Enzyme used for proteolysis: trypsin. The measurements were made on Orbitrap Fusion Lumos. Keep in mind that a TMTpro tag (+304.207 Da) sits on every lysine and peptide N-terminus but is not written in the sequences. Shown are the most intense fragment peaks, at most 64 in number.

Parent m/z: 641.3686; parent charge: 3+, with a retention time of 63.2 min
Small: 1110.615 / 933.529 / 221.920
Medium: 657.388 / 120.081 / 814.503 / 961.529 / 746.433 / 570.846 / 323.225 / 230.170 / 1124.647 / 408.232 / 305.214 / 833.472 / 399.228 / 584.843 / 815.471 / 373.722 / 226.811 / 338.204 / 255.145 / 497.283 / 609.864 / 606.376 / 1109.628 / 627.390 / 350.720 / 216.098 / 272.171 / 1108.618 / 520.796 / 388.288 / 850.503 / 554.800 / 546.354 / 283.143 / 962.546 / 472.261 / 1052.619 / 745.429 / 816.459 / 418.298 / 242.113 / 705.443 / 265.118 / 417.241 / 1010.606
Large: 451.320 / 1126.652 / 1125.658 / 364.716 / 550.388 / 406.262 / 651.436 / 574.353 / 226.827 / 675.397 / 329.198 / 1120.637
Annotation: {"451.320": "y(1)", "550.388": "y(2)", "651.436": "y(3)", "814.503": "y(4)", "406.262": "b(1)", "574.353": "b(3)", "675.397": "b(4)", "746.433": "b(5)", "833.472": "b(6)", "961.529": "b(7)", "657.388": "b(4)-H2O", "546.354": "a(3)", "933.529": "a(7)", "216.098": "SQ internal", "265.118": "YT internal", "120.081": "immonium F", "305.214": "whole tag"}
Interpretation: TPATASQFYTVK (very high)
Mods: only the fixed ones